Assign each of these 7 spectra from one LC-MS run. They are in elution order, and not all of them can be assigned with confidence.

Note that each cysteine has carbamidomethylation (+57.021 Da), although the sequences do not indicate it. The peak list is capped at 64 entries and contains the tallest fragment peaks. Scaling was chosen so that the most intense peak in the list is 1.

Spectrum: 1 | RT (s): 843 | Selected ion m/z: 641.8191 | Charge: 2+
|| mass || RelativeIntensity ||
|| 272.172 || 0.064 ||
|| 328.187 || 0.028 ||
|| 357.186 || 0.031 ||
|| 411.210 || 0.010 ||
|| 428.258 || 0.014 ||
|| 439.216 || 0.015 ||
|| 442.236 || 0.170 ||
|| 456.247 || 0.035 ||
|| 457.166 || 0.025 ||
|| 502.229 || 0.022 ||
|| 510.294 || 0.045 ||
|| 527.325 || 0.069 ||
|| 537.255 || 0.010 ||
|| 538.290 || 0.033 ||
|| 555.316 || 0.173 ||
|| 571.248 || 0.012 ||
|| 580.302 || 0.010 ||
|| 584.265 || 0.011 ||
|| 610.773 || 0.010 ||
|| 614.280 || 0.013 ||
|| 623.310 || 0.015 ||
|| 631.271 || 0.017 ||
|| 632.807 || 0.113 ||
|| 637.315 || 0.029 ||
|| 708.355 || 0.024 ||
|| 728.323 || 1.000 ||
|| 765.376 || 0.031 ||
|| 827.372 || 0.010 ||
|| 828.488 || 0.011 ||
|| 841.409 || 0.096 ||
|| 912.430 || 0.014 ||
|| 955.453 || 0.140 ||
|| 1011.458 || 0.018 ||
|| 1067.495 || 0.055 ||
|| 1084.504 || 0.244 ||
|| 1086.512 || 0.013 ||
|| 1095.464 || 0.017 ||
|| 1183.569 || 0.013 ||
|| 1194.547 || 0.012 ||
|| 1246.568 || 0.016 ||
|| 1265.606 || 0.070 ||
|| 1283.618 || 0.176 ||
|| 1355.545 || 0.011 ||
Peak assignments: 272.172 = y2, 328.187 = b3, 442.236 = b4, 456.247 = int. VENI, 502.229 = y4, 527.325 = a5, 538.290 = b5-NH3, 555.316 = b5, 631.271 = y5, 632.807 = precursor-H2O^2, 728.323 = y6, 841.409 = y7, 955.453 = y8, 1011.458 = b9, 1084.504 = y9, 1183.569 = y10
Sequences that fit: {"VVENIPEDDPR": "99%"}
Monoisotopic mass: 1281.6201 Da; Error: +2.8 ppm; Share of listed intensity explained: 76%; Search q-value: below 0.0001

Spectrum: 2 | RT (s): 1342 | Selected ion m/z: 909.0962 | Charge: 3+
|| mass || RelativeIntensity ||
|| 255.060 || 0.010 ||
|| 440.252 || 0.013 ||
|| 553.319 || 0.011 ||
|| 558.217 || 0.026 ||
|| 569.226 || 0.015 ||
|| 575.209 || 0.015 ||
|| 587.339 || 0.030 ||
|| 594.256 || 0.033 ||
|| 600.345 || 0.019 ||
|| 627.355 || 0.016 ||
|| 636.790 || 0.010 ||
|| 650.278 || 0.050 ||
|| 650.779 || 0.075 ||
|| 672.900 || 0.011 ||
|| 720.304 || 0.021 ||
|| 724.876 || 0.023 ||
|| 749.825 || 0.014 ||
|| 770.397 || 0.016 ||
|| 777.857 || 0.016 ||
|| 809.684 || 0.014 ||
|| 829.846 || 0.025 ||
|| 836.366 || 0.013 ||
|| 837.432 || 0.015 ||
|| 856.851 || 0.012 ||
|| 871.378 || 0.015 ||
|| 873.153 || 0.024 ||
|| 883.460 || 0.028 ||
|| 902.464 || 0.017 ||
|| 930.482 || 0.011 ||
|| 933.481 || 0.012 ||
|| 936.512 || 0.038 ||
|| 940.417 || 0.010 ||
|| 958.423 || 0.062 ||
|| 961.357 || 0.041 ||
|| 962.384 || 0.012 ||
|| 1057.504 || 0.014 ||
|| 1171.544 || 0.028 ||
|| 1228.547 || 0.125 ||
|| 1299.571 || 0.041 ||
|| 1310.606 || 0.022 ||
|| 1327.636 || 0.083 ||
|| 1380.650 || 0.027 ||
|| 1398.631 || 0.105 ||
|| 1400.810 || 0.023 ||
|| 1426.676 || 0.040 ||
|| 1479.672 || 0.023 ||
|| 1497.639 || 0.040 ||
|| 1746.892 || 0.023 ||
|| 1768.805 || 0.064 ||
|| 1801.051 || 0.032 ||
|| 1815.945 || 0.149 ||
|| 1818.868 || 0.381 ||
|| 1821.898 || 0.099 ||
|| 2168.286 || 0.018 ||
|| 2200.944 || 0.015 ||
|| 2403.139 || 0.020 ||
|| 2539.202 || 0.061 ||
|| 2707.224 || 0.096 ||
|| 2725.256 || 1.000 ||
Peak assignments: 558.217 = b10^2, 650.278 = b12^2, 650.779 = b12^2+i, 770.397 = y15^2, 777.857 = b15^2, 933.481 = y19^2, 940.417 = y9-H2O, 958.423 = y9, 961.357 = b8, 1057.504 = y10, 1171.544 = y11, 1228.547 = y12, 1299.571 = b12, 1310.606 = y13-NH3, 1327.636 = y13, 1398.631 = b13, 1426.676 = y14, 1479.672 = b14-H2O, 1746.892 = y18-H2O, 2539.202 = y24, 2725.256 = precursor
Sequences that fit: {"GEHDEEYTPGALVVGNVDNDSSGHVK": "90%"}
Monoisotopic mass: 2724.2263 Da; Error: +14.8 ppm; Share of listed intensity explained: 57%; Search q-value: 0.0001

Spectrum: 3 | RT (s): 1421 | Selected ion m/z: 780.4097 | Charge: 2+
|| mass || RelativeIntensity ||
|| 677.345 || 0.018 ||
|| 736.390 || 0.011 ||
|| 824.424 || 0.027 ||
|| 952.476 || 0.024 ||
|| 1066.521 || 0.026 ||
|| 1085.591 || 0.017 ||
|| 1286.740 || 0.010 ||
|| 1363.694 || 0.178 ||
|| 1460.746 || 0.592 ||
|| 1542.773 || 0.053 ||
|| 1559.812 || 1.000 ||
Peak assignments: 677.345 = y6, 824.424 = y7, 952.476 = y8, 1066.521 = y9, 1363.694 = y12, 1460.746 = y13, 1559.812 = precursor
Sequences that fit: {"VPPSINQFSNTVEK": "90%"}
Monoisotopic mass: 1558.7991 Da; Error: +3.7 ppm; Share of listed intensity explained: 95%; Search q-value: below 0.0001

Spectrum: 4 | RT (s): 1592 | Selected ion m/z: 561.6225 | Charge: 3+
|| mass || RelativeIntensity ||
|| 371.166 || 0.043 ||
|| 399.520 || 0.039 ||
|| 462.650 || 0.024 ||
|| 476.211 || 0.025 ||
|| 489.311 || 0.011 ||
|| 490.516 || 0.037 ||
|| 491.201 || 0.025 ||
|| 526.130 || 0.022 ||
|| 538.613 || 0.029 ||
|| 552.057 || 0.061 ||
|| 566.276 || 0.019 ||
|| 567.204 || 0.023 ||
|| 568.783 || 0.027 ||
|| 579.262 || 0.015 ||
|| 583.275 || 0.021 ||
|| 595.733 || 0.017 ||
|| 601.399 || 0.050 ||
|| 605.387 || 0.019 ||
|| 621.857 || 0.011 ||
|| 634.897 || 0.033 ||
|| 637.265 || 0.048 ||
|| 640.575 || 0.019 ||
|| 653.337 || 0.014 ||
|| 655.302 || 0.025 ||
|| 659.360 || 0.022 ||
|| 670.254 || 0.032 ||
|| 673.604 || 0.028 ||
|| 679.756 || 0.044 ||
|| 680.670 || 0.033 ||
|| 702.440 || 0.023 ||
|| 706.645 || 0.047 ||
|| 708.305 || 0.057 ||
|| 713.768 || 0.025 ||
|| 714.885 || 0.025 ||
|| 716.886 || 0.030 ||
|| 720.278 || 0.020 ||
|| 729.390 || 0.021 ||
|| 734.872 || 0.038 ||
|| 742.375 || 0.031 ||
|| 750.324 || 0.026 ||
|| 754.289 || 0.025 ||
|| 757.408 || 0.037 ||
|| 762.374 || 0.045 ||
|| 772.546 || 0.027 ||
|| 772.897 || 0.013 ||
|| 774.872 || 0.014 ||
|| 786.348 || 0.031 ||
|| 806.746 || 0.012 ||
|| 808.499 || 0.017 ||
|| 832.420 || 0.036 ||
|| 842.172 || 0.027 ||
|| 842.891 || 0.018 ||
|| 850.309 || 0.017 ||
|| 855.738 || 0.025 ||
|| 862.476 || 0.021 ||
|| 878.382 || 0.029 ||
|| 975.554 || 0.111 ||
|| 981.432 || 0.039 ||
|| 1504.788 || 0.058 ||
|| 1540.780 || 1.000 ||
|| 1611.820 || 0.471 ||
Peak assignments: 371.166 = b5, 491.201 = b6-NH3, 579.262 = b7, 601.399 = y5, 702.440 = y6, 708.305 = b8, 742.375 = y13^2, 762.374 = y14-NH3^2, 862.476 = y7, 975.554 = y8, 981.432 = b10, 1540.780 = y14, 1611.820 = y15
Sequences that fit: {"AAGGNHAELCTLLLDK": "99%"}
Monoisotopic mass: 1681.8458 Da; Error: -0.1 ppm; Share of listed intensity explained: 60%; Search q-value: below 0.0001

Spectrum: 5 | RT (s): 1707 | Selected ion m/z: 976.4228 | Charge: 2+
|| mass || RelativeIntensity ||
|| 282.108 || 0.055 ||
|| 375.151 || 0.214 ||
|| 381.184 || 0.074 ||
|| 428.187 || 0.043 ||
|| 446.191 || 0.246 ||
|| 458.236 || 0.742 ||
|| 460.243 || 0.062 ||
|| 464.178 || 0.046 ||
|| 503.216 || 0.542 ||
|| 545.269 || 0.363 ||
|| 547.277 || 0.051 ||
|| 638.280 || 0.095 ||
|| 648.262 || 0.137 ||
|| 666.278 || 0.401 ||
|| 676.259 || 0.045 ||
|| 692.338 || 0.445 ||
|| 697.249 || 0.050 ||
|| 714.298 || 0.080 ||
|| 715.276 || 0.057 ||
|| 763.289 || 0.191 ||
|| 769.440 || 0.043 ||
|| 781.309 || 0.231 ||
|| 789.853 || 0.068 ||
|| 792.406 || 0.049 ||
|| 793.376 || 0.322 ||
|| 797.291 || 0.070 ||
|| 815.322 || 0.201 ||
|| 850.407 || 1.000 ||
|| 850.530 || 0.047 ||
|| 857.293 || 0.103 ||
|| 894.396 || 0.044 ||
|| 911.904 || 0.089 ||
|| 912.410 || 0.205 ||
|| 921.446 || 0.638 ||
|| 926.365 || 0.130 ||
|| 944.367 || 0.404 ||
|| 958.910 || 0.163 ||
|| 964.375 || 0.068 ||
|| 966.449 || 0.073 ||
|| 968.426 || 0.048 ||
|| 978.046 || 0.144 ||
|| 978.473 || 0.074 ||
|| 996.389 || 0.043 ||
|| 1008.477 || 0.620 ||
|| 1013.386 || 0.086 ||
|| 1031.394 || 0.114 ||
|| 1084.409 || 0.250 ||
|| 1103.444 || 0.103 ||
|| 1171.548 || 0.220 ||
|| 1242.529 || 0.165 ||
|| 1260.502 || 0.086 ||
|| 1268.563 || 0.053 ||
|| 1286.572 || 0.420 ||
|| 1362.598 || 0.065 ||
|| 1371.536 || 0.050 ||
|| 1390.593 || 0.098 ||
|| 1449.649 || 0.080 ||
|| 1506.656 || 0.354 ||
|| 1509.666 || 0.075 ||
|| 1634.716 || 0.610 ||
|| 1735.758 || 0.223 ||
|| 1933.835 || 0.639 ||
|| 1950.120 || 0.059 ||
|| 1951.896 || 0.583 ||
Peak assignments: 375.151 = b4, 446.191 = b5, 458.236 = y4, 503.216 = b6, 545.269 = y5, 638.280 = a7, 648.262 = b7-H2O, 666.278 = b7, 692.338 = y6, 763.289 = b8-H2O, 781.309 = b8, 793.376 = y7, 850.407 = y8, 911.904 = y18^2, 921.446 = y9, 926.365 = b9-H2O, 944.367 = b9, 1008.477 = y10, 1013.386 = b10-H2O, 1031.394 = b10, 1084.409 = b11-H2O, 1171.548 = y11, 1260.502 = b13, 1268.563 = y12-H2O, 1286.572 = y12, 1449.649 = y13, 1506.656 = y14, 1634.716 = y16, 1735.758 = y17
Sequences that fit: {"[Acetyl]-SSTGAGYDYSAGTFSPEGR": "99%"}
Monoisotopic mass: 1950.8232 Da; Error: +4.0 ppm; Share of listed intensity explained: 71%; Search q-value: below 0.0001

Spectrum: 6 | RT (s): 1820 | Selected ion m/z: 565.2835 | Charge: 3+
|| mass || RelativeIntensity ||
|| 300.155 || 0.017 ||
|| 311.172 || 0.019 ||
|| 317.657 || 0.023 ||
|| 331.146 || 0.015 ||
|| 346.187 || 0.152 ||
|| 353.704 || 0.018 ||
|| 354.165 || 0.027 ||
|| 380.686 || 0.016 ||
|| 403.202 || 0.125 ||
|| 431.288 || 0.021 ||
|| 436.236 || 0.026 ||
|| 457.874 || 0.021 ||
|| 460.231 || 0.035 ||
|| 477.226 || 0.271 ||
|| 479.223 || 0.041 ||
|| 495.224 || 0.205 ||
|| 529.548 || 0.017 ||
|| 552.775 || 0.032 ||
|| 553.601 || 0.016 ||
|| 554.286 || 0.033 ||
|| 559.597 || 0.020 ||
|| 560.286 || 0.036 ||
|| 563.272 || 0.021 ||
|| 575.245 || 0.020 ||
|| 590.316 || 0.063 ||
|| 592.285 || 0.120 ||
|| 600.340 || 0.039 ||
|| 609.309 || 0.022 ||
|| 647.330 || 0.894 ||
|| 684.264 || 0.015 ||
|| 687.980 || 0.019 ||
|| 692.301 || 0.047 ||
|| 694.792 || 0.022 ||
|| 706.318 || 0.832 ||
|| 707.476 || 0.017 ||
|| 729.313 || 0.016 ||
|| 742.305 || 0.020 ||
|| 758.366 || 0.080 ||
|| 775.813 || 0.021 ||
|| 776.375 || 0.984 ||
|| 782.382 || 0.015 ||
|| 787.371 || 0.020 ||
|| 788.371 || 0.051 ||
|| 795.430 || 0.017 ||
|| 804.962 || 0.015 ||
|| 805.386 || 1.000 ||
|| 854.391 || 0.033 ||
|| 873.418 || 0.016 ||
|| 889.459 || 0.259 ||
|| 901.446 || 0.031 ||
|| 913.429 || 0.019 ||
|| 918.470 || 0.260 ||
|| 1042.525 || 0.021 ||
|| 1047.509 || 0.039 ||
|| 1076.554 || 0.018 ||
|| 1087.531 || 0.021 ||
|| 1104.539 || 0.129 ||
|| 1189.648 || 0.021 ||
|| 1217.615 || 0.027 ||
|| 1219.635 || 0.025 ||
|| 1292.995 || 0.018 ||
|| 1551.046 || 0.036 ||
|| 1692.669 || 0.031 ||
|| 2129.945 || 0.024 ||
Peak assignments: 300.155 = int. LEG, 311.172 = int. PNV, 346.187 = y3, 403.202 = b7^2, 477.226 = y4, 495.224 = b4, 552.775 = b10^2, 559.597 = precursor-NH3^3, 590.316 = y5, 609.309 = b11^2, 647.330 = y6, 706.318 = b6, 758.366 = y7-H2O, 776.375 = y7, 787.371 = b7-H2O, 788.371 = b7-NH3, 805.386 = b7, 889.459 = y8, 901.446 = b8-NH3, 918.470 = b8, 1047.509 = b9, 1104.539 = b10, 1217.615 = b11
Sequences that fit: {"IHDEPNVLEGLMGNR": "99%"}
Monoisotopic mass: 1692.8254 Da; Error: +2.0 ppm; Share of listed intensity explained: 84%; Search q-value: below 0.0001

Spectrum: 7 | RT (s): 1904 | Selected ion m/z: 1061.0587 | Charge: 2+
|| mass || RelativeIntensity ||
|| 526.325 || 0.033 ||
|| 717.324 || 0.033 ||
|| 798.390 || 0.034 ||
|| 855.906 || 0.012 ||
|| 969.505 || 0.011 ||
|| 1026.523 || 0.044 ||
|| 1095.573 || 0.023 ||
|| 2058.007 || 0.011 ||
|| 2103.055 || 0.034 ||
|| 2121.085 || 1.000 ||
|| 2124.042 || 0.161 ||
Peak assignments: 526.325 = b5, 717.324 = y6, 798.390 = y15^2, 855.906 = y16^2, 1026.523 = y9, 1095.573 = b11, 2121.085 = precursor
Sequences that fit: {"LAIIDPESGAQPLVSNDPER": "60%"}

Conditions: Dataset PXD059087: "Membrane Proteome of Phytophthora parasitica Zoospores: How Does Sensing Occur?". The analysed material came from Phytophthora nicotianae. Peptides were generated by digestion with trypsin. Note that the instrument was timsTOF Pro.